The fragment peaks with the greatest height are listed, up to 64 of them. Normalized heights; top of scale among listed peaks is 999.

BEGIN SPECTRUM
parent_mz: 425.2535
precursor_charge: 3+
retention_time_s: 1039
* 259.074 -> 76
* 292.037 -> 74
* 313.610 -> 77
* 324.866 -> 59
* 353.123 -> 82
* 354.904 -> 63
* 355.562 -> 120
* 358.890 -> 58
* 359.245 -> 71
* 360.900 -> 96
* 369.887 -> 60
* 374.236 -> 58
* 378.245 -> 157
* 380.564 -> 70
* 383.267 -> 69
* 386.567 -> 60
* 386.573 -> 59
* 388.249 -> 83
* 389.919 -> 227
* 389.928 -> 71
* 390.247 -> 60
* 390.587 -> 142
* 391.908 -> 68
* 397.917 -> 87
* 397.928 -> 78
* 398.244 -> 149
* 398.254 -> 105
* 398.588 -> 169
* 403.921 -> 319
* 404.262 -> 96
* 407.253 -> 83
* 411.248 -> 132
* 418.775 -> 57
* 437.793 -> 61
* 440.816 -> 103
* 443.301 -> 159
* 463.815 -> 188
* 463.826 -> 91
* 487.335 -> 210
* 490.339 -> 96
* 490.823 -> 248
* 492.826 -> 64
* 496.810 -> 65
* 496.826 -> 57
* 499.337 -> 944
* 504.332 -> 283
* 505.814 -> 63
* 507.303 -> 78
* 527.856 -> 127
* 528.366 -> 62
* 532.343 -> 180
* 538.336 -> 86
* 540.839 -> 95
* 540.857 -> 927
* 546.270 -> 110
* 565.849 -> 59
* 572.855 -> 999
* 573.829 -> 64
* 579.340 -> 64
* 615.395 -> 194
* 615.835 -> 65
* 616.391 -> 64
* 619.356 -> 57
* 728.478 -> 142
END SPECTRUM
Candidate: (ac)-SM(ox)LRLQKRLA
How sure: 99%
Modifications: acetylation on the N-terminus and oxidation on M2
Elemental formula: C54H100N18O15S
Matched intensity: 47%
Interpreted peaks: 572.855: y9++; 499.337: y8++; 540.857: y9-CH4SO++; 403.921: precursor-CH4SO+++; 490.823: y8-NH3++; 487.335: y4; 615.395: y5; 728.478: y6; 546.270: b4; 398.254: int(RLQ); 259.074: b2-H2O; 359.245: y3

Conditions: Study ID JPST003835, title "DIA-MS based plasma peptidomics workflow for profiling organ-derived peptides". The sample was obtained from Mus musculus. Sample conditions: material: liver; extract: endogenous peptide extract. Peptides analyzed as is, no protease digest. Source instrument: timsTOF HT.